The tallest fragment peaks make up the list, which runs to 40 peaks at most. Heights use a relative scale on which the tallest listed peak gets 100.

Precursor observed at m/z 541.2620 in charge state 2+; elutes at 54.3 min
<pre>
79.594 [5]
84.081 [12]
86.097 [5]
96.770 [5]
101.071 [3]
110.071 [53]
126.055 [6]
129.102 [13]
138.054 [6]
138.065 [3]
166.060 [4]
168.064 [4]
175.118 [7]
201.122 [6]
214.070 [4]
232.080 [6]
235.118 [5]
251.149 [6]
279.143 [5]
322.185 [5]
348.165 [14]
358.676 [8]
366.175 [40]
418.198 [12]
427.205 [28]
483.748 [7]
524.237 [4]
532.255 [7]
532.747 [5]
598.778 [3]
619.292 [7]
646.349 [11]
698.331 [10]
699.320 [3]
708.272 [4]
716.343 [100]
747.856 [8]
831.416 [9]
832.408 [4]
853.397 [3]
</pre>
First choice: DIHPSHYGR
Probability correct: 0.99
Chemical formula: C47H68N16O14
Theoretical neutral mass: 1080.5101 Da
Precursor mass error: -0.6 ppm
Explained intensity: 73%
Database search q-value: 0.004
Order not shown by the fragments: H6-G8
Fragment annotation:
86.097 L/I immonium
110.071 H immonium
175.118 y1
201.122 a2
235.118 int. HP
251.149 int. IH
348.165 b3-H2O
358.676 y6^2
366.175 b3
418.198 y7-H2O^2
427.205 y7^2
483.748 y8^2
532.255 y4
532.747 parent-NH3^2
619.292 y5
698.331 y6-H2O
699.320 y6-NH3
716.343 y6
853.397 y7

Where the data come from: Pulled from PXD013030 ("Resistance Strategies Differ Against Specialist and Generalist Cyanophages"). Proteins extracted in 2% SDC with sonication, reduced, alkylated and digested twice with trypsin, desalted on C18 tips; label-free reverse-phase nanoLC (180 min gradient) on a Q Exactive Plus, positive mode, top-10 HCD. Sample details: organism: Synechococcus; treatment: cyanophage infection. Digestion of the proteins employed trypsin. Tandem mass spectra were obtained by HCD.